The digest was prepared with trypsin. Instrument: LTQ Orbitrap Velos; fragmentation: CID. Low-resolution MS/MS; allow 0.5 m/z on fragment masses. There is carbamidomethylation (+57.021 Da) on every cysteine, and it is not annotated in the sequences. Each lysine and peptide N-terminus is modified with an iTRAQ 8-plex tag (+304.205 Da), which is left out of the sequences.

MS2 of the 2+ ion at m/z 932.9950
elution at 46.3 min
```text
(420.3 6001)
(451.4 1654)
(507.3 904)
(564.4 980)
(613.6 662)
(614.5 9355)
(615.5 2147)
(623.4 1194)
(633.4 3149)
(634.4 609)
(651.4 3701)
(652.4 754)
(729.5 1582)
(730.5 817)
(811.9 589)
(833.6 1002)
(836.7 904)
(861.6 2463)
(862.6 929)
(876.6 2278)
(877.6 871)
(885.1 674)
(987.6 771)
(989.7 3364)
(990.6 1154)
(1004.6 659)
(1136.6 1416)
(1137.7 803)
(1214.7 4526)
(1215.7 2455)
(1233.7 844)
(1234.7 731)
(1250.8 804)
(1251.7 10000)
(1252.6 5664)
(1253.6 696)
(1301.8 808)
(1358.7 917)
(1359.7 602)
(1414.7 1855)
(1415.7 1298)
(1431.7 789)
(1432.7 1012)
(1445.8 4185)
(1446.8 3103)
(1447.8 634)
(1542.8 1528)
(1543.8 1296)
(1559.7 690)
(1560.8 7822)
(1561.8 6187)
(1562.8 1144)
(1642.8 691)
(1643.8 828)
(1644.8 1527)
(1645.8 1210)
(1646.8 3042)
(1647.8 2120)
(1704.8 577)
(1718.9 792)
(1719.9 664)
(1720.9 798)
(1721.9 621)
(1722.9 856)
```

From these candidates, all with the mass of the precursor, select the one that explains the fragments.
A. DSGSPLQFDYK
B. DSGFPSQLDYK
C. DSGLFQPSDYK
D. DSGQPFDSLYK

Option A, DSGSPLQFDYK. Matched ions (b and y): 18 for A, 13 for B, 13 for C and 11 for D.

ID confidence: 99%
Peaks accounted for: {"420.3": "b(1)", "451.4": "y(1)", "507.3": "b(2)", "564.4": "b(3)", "614.5": "y(2)", "615.5": "y(2) 13C", "623.4": "a(4)", "633.4": "b(4)-H2O", "651.4": "b(4)", "652.4": "b(4) 13C", "729.5": "y(3)", "730.5": "y(3) 13C", "833.6": "a(6)", "861.6": "b(6)", "862.6": "b(6) 13C", "876.6": "y(4)", "877.6": "y(4) 13C", "987.6": "y(5)-NH3", "989.7": "b(7)", "990.6": "b(7) 13C", "1004.6": "y(5)", "1136.6": "b(8)", "1137.7": "b(8) 13C", "1214.7": "y(7)", "1215.7": "y(7) 13C", "1233.7": "b(9)-H2O", "1251.7": "b(9)", "1252.6": "b(9) 13C", "1301.8": "y(8)", "1358.7": "y(9)", "1359.7": "y(9) 13C", "1414.7": "b(10)", "1415.7": "b(10) 13C", "1445.8": "y(10)", "1446.8": "y(10) 13C"}